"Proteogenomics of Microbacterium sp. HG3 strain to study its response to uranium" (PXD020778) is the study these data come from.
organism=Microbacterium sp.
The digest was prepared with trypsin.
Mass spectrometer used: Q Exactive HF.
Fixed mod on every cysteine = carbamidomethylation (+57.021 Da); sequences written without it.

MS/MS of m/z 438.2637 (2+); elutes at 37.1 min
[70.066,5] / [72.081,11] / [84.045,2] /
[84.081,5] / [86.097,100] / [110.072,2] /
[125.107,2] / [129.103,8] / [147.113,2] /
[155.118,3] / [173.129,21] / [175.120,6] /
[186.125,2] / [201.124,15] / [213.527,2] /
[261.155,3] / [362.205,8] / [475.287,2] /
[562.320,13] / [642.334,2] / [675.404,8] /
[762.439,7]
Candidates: {"LSISLTNK": "99%"}
Formula: C38H70N10O13
Theoretical neutral mass: 874.5124 Da
Error: +0.5 ppm
Explained intensity: 84%
Backbone bonds with an ion: 7 of 7
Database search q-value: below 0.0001
Neutral mass: 874.513 Da
Order not fixed by the main ion series: none
Assignments: 147.113 -> y1; 261.155 -> y2; 362.205 -> y3; 475.287 -> y4; 562.320 -> y5; 675.404 -> y6; 762.439 -> y7; 201.124 -> b2; 129.103 -> y1-H2O; 173.129 -> a2; 84.081 -> imm. K-NH3; 86.097 -> imm. L/I